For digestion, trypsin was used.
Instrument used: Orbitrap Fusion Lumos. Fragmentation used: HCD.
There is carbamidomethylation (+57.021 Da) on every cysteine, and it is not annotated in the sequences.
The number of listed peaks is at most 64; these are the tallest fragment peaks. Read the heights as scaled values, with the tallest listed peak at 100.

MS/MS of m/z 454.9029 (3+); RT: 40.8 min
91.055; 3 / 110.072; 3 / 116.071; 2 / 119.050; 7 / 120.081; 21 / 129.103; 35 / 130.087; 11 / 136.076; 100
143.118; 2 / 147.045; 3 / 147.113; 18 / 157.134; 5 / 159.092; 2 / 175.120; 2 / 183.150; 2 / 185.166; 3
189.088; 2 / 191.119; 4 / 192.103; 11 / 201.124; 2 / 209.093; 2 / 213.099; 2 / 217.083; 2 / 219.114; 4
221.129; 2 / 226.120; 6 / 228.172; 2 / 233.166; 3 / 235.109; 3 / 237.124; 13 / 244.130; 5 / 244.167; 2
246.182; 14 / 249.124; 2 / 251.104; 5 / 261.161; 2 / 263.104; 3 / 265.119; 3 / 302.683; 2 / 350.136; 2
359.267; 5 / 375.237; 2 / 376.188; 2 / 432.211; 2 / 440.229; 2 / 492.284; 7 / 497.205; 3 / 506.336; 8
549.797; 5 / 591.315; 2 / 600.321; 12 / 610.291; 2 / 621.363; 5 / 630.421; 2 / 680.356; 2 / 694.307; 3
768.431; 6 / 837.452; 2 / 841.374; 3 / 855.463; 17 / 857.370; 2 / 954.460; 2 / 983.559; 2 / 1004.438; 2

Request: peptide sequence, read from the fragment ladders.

The precursor is at m/z 454.9029, its charge is 3+, and its neutral mass is 1361.687 Da.

With water plus a proton (19.018) as the starting point, the y ladder from the C-terminus reads:
y1 147.113: +128.095 = K
y2 246.182: +99.069 = V
y3 359.267: +113.085 = L/I
y4 506.336: +147.069 = F
y5 621.363: +115.027 = D
y6 768.431: +147.068 = F
y7 855.463: +87.032 = S
y8 983.559: +128.096 = K
How far from the last y ion to MH+? 379.14 = an unread stretch

From the N-terminus, the b series, with one proton (1.007) as its origin:
b2 265.119: +264.112 = possibly T + Y (order not shown)
b? 857.370: +592.251 = an unread stretch
b? 1004.438: +147.068 = F
Beyond the last b ion, up to the whole peptide (MH+, less water): 340.25 = an unread stretch

Across the two ladders, b 265.119 to the complement of y 983.559: 115.02 = D

These singly charged ions give only part of the sequence: <264.112>DKSFDFLVK. Read L as L or I.

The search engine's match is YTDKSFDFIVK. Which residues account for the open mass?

The gap of 264.112 is YT, calculated 264.111.
Peptide mass: 1361.687 Da (calculated).

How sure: 99%
Assigned peaks: 120.081 immonium F | 129.103 y(1)-H2O | 130.087 y(1)-NH3 | 136.076 immonium Y | 147.113 y(1) | 189.088 int TD-CO | 217.083 int TD | 228.172 y(2)-H2O | 233.166 int FI-CO | 235.109 int SF | 237.124 a(2) | 244.130 int DK | 246.182 y(2) | 261.161 int FI | 263.104 int FD | 265.119 b(2) | 350.136 int SFD | 359.267 y(3) | 376.188 int DFI | 432.211 int TDKS | 492.284 y(8)++ | 497.205 int SFDF | 506.336 y(4) | 549.797 y(9)++ | 591.315 y(10)-H2O++ | 600.321 y(10)++ | 621.363 y(5) | 768.431 y(6) | 837.452 y(7)-H2O | 855.463 y(7) | 857.370 b(7) | 983.559 y(8) | 1004.438 b(8)